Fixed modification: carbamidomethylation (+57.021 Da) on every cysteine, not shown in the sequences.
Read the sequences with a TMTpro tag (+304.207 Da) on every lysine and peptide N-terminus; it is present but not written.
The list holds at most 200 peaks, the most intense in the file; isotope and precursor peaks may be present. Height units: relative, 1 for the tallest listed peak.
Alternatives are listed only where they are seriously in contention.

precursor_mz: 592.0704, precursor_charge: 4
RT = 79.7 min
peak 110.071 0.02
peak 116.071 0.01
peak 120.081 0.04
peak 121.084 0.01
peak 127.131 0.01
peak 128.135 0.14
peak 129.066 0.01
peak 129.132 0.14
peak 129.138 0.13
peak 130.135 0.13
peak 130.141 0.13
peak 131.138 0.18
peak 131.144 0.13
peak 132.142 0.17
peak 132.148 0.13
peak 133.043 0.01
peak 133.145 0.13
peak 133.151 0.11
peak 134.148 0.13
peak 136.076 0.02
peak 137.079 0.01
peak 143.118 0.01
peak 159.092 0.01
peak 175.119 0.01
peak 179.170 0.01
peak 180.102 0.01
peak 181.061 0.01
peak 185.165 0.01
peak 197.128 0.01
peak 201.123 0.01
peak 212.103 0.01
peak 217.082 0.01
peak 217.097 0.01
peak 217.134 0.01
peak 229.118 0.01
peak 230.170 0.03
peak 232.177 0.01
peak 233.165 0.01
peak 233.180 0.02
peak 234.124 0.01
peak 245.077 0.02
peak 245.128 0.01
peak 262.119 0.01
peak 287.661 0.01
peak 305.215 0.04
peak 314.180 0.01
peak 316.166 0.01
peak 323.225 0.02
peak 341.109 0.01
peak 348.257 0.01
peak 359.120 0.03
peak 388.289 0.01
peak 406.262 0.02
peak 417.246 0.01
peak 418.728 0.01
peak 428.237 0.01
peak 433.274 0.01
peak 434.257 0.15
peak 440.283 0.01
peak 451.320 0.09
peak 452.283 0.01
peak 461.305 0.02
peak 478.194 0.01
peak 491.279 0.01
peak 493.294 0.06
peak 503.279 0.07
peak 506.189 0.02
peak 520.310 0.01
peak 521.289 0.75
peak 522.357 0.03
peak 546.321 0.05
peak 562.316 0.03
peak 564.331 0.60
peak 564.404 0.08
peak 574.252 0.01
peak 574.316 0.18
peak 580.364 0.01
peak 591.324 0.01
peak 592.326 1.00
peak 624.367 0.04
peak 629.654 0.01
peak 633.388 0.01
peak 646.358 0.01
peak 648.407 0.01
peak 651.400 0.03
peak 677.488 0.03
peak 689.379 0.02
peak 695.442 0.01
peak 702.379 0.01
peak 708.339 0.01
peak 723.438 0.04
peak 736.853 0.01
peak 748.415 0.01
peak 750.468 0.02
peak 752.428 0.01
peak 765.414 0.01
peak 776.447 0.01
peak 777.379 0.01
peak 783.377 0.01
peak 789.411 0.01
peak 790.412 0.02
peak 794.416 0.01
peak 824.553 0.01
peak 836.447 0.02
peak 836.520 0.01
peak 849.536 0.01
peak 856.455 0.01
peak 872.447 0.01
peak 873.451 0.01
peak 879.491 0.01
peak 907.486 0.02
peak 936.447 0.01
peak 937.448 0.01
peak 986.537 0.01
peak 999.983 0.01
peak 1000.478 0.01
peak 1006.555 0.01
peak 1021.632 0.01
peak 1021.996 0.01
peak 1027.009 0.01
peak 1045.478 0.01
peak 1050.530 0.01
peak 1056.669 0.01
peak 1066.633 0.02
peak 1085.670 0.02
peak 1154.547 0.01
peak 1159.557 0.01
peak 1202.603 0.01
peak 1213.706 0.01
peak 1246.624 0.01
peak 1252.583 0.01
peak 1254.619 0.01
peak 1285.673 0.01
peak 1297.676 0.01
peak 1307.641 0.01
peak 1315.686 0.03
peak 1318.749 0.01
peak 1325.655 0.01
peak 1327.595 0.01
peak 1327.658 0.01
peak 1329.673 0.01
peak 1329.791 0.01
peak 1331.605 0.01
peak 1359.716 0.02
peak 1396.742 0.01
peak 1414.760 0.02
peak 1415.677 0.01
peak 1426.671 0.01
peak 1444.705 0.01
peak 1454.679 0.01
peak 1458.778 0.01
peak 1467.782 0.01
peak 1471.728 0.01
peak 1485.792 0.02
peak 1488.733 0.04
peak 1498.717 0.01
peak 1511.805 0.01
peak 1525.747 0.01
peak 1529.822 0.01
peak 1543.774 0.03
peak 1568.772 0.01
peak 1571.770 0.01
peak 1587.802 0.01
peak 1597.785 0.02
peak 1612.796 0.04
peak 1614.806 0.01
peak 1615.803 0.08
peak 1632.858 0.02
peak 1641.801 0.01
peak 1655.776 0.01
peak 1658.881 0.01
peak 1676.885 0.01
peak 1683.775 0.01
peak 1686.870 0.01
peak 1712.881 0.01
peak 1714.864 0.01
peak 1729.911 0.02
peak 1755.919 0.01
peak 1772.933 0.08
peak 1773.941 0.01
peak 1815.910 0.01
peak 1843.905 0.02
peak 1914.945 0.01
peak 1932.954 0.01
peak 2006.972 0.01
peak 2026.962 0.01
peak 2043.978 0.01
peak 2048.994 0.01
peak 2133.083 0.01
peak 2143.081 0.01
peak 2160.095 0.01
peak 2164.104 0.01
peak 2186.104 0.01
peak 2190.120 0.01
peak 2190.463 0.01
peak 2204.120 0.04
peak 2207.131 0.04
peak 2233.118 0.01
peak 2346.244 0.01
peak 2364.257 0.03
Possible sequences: unassigned

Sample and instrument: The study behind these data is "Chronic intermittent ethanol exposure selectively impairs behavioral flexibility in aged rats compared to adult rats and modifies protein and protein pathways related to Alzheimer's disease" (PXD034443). The origin of the sample is Rattus norvegicus. Sample details: material: hippocampus; time: aged (70 weeks old at start); tmt mix: ethanol gavage and water gavage rats; fraction: 4. The protein sample was treated with trypsin for digestion. MS/MS acquired on Q Exactive HF.